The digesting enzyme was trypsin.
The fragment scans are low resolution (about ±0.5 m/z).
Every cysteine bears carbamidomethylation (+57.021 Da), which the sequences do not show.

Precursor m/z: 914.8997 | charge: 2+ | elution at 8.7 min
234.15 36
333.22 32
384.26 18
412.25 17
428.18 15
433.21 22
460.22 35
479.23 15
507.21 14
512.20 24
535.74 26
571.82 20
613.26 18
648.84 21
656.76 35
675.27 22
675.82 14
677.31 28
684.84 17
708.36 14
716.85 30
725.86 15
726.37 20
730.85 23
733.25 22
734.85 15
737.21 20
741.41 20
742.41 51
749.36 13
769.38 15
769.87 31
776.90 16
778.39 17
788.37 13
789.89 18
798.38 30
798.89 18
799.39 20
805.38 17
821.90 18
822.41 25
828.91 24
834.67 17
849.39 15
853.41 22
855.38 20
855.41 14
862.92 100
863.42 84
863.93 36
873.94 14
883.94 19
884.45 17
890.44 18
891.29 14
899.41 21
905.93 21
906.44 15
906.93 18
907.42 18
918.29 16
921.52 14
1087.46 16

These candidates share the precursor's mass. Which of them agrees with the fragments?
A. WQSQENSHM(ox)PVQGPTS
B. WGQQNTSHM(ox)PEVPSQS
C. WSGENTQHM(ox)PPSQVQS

C, that is, WSGENTQHM(ox)PPSQVQS.

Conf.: 0.99
Fragment annotation: 742.41 = y7 | 234.15 = y2 | 460.22 = b4 | 333.22 = y3 | 798.38 = b14 2+ | 675.27 = b6 | 905.93 = precursor-H2O 2+ | 821.90 = y15 2+ | 778.39 = y14 2+ | 1087.46 = b9